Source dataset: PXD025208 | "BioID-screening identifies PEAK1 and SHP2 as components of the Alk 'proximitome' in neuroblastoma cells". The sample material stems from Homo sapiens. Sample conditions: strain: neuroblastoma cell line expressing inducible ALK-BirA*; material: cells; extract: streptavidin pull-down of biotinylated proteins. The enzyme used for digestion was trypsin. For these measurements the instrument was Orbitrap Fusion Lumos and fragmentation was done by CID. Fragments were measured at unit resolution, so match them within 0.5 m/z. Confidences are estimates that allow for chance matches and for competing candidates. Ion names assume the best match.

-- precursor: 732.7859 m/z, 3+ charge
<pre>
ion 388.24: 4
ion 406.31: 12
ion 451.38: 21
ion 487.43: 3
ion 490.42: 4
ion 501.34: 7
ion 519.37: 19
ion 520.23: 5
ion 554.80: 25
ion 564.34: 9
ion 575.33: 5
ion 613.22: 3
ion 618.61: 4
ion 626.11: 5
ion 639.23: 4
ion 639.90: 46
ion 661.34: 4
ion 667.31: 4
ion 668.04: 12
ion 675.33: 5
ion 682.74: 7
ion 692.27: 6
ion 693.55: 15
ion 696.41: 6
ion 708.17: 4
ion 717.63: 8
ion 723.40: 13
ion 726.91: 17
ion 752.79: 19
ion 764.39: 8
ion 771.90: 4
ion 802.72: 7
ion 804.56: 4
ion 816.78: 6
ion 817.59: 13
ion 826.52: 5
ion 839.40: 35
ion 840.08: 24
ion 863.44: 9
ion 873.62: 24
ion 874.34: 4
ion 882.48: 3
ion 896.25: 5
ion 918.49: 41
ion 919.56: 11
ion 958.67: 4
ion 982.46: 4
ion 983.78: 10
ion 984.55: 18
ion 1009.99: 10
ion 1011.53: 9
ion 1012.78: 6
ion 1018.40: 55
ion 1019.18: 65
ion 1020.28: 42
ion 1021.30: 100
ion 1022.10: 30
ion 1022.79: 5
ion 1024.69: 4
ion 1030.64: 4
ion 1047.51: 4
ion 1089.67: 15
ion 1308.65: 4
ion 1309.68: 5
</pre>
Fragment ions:
m/z 451.38: y1 +K[TMTpro]
m/z 564.34: y2 +I
m/z 918.49: y5 +PEQ
m/z 1047.51: y6 +E
m/z 839.40: y9++ +PTK[TMTpro]
m/z 896.25: y10++ +I
m/z 406.31: b1 +[TMTpro]-T
m/z 519.37: b2 +I
m/z 717.63: b4 +PT
m/z 575.33: b5++ +K[TMTpro]
m/z 639.90: b6++ +E
m/z 752.79: b8++ +PE
m/z 873.62: b10++ +QI
m/z 804.56: y4-NH3
m/z 1030.64: y6-NH3
m/z 501.34: b2-H2O
m/z 726.91: parent-H2O+++
m/z 520.23: b2 isotope
m/z 919.56: y5 isotope
Possible peptides:
* [TMTpro]-TIPTK[TMTpro]EPEQIK[TMTpro] (near certain)
Modifications: a TMTpro tag on the N-terminus, a TMTpro tag on K5 and a TMTpro tag on K11; Chemical formula: C81[13C]21H173N17[15N]6O28; Error: +0.5 ppm; Matched intensity: 33%; Bond coverage: 8 of 10; Species: Homo sapiens; Neutral mass: 2195.336 Da; Stretches of unproven order: P3-T4, P7-E8